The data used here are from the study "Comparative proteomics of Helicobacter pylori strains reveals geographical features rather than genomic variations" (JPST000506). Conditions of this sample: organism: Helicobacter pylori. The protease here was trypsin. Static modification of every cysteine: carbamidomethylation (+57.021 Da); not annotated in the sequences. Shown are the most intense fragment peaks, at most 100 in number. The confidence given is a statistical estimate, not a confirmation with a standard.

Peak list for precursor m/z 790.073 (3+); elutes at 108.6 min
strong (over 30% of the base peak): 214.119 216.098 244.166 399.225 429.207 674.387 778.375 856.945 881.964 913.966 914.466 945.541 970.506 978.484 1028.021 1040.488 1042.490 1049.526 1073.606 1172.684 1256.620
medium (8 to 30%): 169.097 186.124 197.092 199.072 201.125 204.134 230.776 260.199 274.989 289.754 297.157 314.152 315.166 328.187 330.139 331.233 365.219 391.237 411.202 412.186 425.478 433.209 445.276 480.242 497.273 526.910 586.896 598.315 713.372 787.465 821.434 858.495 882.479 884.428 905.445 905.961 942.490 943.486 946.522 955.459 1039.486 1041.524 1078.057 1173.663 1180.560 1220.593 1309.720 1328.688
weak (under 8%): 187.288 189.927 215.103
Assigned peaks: 186.124 a2, 197.092 b2-NH3, 214.119 b2, 260.199 y2, 297.157 b3-H2O, 315.166 b3, 330.139 int. NTN, 331.233 y3, 411.202 b4-H2O, 412.186 b4-NH3, 429.207 b4, 445.276 y4, 674.387 y6, 787.465 y7, 821.434 y15++, 856.945 y16++, 858.495 y8, 881.964 y17-CH4SO++, 905.445 y17-NH3++, 913.966 y17++, 914.466 y17++ isotope, 945.541 y9, 970.506 y18++, 1073.606 y10, 1078.057 y20++, 1172.684 y11, 1309.720 y12
Assignment: VNTNINAM[+15.9949]NAHVQSALTQNALK (99%)
PTMs: oxidation on M8
Molecular formula: C98H166N32O34S
Calculated monoisotopic mass: 2367.1965 Da
Cleavages seen: 16 of 21
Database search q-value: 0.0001
Protein match: Flagellin A (flaA, P0A0S1)
Residues whose order the peaks leave open: V1-N2, M8-A10, T17-Q18, L21-K22